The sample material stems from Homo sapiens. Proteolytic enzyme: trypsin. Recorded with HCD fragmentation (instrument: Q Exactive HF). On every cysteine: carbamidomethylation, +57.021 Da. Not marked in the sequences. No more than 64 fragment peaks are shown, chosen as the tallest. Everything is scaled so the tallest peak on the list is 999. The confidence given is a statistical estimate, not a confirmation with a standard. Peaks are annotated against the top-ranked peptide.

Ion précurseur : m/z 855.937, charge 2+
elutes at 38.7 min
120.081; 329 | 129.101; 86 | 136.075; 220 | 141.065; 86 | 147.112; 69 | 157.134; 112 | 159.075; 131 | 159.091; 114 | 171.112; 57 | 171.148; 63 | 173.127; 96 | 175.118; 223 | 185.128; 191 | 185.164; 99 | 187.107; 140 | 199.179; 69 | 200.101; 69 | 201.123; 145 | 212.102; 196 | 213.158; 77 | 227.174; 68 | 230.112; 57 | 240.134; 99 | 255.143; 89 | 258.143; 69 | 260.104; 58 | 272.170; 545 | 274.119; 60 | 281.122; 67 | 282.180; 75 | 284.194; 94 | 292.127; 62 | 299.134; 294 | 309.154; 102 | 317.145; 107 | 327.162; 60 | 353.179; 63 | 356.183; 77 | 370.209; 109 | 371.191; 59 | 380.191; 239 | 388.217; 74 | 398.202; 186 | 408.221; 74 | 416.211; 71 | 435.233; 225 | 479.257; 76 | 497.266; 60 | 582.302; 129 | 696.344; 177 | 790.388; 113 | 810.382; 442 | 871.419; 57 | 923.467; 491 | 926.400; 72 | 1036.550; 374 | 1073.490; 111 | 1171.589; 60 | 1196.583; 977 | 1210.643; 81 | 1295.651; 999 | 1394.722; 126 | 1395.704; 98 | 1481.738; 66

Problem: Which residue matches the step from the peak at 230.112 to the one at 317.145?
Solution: The peaks are 87.033 apart, matching serine (S) with residue mass 87.032.

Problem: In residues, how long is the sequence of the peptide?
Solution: The peptide has 15 residues.

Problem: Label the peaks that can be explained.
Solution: 175.118 [y1] | 272.170 [y2] | 435.233 [y3] | 582.302 [y4] | 696.344 [y5] | 810.382 [y6] | 923.467 [y7] | 1036.550 [y8] | 1196.583 [y9] | 1295.651 [y10] | 1394.722 [y11] | 1481.738 [y12] | 159.075 [b2] | 230.112 [b3] | 317.145 [b4] | 416.211 [b5] | 255.143 [y2-NH3] | 141.065 [b2-H2O] | 212.102 [b3-H2O] | 299.134 [b4-H2O] | 398.202 [b5-H2O] | 497.266 [b6-H2O] | 388.217 [a5] | 187.107 [internal SV] | 199.179 [internal LL-CO] | 227.174 [internal LL] | 240.134 [internal ASV-H2O] | 258.143 [internal ASV] | 260.104 [internal VC] | 274.119 [internal CL] | 120.081 [imm. F] | 136.075 [imm. Y]

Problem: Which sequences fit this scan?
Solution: {"GTASVVCLLNNFYPR": "almost certain, 99%"}

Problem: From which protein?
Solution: Immunoglobulin kappa constant (IGKC, P01834), residues 21 to 35 (other genes whose proteins hold it: 1).